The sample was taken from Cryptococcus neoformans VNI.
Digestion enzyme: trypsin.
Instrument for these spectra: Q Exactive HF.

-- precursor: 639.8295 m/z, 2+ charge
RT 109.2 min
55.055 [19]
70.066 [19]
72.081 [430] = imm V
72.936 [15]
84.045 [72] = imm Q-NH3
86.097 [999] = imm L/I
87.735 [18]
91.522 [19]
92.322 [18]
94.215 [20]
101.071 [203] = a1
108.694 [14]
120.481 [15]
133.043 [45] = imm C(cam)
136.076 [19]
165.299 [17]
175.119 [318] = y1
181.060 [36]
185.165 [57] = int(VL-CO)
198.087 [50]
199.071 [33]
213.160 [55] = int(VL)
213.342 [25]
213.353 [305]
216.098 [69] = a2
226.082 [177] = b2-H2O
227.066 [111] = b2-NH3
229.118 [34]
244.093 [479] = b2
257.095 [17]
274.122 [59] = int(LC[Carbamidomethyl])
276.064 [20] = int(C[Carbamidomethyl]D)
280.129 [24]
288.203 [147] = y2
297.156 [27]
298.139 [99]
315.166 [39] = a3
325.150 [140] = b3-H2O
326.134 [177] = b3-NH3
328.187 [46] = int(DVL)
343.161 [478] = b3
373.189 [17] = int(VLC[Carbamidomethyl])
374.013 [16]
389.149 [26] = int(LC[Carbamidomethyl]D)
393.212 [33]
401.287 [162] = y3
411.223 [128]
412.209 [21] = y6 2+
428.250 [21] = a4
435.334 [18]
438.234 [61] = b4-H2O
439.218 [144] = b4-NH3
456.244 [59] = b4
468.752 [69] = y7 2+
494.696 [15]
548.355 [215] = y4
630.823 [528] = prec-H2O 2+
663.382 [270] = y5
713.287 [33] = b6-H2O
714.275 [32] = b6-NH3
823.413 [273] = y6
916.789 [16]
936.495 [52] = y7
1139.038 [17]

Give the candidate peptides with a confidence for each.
{"QDVLC[Carbamidomethyl]DFLIR": "99%"}

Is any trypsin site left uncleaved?
None.

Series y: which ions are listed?
y1, y2, y3, y4, y5, y6 and y7.

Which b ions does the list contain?
b2, b3 and b4.